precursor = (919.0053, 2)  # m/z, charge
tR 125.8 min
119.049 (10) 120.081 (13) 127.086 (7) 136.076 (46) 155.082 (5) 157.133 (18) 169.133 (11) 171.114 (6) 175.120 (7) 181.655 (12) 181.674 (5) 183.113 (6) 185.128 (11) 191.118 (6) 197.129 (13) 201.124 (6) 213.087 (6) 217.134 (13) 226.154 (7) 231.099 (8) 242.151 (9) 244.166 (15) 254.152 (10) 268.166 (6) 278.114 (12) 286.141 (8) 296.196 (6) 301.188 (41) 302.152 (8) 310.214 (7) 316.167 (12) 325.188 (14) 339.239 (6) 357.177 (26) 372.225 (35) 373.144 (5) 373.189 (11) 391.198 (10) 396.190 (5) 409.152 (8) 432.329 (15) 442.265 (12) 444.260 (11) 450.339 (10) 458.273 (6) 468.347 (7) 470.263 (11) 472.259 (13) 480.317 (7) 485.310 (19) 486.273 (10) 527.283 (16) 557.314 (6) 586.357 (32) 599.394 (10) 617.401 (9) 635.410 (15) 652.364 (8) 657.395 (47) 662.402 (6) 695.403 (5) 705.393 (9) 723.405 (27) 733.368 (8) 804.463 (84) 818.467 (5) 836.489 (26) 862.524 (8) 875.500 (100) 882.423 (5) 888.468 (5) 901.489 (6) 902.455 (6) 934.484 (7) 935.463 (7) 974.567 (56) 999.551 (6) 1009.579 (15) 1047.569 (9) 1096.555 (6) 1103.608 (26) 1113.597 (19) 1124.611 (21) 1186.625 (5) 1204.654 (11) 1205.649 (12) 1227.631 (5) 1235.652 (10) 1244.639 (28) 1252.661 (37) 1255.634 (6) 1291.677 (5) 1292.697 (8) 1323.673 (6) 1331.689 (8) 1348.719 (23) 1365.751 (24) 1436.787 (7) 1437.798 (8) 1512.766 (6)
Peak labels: 120.081 immonium F, 175.120 y1, 226.154 a3, 254.152 b3, 444.260 a5, 472.259 b5, 662.402 y5, 862.524 y7, 1009.579 y8, 1124.611 y9, 1235.652 y10-17, 1252.661 y10, 1348.719 y11-17, 1365.751 y11, 1436.787 y12, 1437.798 y12 13C
Peptide candidates:
- VGPFALQDFSLFQVLR [0.90]
Modifications: none | Molecular formula: C88H133N21O22 | Calculated mass: 1835.9934 Da | Matched intensity: 15% | Bonds covered: 9 of 15 | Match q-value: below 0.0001 | Organism: Mycobacterium tuberculosis | Order not shown by the fragments: V1-P3, S10-L11, F12-L15
Probable second peptide in the scan: ALGDLGPVIYNMYGSTEVAFATIAGPK [z=3] - 185.128 b2, 242.151 b3, 244.166 y2, 301.188 y3, 357.177 b4, 372.225 y4, 470.263 b5, 485.310 y5, 527.283 b6, 586.357 y6, 657.395 y7, 723.405 b8, 804.463 y8, 836.489 b9, 875.500 y9, 974.567 y10, 999.551 b10, 1103.608 y11, 1113.597 b11, 1204.654 y12, 1244.639 b12

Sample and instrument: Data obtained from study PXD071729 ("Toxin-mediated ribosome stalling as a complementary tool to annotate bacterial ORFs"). Sample source (organism): Mycobacterium tuberculosis H37Rv. Cleavage enzyme: trypsin. The spectra were recorded on Orbitrap Eclipse.